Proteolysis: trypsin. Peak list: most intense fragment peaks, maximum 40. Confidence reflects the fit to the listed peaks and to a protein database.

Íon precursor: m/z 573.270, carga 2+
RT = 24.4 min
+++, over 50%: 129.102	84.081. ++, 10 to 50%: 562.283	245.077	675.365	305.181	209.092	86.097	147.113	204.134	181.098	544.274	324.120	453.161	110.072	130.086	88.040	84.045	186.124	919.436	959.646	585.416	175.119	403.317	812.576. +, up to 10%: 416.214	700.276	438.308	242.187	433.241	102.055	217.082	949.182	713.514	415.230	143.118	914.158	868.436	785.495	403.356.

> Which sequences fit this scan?
EPDELEQTGK (firm, 99%)

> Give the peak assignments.
y1 = 147.113, y2 = 204.134, y3 = 305.181, y4 = 433.241, y5 = 562.283, y6 = 675.365, y8 = 919.436, y1-18 = 129.102, y1-17 = 130.086, y2-18 = 186.124, y4-18 = 415.230, y4-17 = 416.214, y5-18 = 544.274, b2-18 = 209.092, b3-18 = 324.120, b4-18 = 453.161, a1 = 102.055, internal-DE-28 = 217.082, internal-DE = 245.077, E-18 immonium = 84.045, K-17 immonium = 84.081, L/I immonium = 86.097, D immonium = 88.040

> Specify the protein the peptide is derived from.
Rhodanese domain-containing protein (G4VPN9), residues 70 to 79 (not unique: other genes encoding it, 1).

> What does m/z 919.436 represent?
What appears at m/z 919.436 is y8, namely the last 8 residues (DELEQTGK), charge 1+.